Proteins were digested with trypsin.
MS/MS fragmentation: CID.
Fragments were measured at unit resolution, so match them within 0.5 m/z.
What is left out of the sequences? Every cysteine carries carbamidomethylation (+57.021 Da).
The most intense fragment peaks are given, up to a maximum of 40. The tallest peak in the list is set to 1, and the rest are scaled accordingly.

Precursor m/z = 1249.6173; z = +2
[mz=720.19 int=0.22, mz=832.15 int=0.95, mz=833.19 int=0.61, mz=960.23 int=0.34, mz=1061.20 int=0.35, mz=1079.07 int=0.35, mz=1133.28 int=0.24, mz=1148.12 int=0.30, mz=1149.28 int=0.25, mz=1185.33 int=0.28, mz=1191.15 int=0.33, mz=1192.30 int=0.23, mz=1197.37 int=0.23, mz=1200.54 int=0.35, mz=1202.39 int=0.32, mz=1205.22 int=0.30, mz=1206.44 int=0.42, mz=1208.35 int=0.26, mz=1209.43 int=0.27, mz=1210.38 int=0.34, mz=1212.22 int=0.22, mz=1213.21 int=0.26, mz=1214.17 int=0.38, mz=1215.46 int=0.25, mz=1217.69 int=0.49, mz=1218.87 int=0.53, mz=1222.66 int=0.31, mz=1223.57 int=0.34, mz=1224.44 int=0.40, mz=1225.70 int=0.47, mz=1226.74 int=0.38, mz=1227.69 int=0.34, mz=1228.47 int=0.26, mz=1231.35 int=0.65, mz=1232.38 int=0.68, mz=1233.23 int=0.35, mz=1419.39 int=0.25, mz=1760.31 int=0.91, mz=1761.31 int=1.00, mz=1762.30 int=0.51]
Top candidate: QLTFTFPEDAVTSTGAPFWSAPK [very likely]
Theoretical neutral mass: 2497.2165 Da
Matched intensity: 26%
Backbone bonds with an ion: 6 of 22
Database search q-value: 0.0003
Annotated peaks:
y7: 832.15
y9: 960.23
y10: 1061.20
y11: 1148.12
y22 2+: 1185.33
b9: 1079.07
b6-H2O: 720.19
b10-NH3: 1133.28
y14 or b13-H2O: 1419.39
y7 isotope: 833.19
y11 isotope: 1149.28